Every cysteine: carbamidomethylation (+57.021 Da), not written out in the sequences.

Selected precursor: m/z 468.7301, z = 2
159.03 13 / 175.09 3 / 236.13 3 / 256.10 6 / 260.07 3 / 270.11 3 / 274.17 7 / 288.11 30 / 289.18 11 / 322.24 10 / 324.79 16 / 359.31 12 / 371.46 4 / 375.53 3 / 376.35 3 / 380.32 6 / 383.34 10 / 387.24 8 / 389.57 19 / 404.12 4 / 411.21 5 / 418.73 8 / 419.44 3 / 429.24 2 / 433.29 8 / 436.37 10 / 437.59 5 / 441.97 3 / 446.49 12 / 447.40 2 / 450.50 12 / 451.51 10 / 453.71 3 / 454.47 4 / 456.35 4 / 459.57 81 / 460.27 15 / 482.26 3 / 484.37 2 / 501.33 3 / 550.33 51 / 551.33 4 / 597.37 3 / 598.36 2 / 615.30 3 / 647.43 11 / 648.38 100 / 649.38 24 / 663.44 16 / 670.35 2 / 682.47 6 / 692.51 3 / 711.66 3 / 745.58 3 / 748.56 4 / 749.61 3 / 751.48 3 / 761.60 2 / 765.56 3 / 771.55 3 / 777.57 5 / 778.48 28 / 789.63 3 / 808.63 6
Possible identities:
  ASDINNFR: very strong
Elemental formula: C39H61N13O14 | Precursor error: -0.5 ppm | Explained intensity: 38% | Cleavages seen: 7 of 7 | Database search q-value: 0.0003 | Neutral mass: 935.446 Da
Annotation: {"y1": 175.09, "y2": 322.24, "y3": 436.37, "y4": 550.33, "y5": 663.44, "y6": 778.48, "y7 2+": 433.29, "b2": 159.03, "b3": 274.17, "b4": 387.24, "b5": 501.33, "b6": 615.30, "b3-H2O": 256.10, "b6-H2O": 597.37, "parent-H2O 2+": 459.57, "y4 13C": 551.33}

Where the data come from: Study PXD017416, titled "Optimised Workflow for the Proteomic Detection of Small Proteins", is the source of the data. Taxon: Bacillus subtilis subsp. subtilis str. 168. Experimental condition: strain: 168 trp+; material: cells; extract: trypsin digest; method: LTQ Orbitrap Elite, CID. Digestion of the proteins employed trypsin. Precursors were fragmented using CID. Low-resolution MS/MS; allow 0.5 m/z on fragment masses.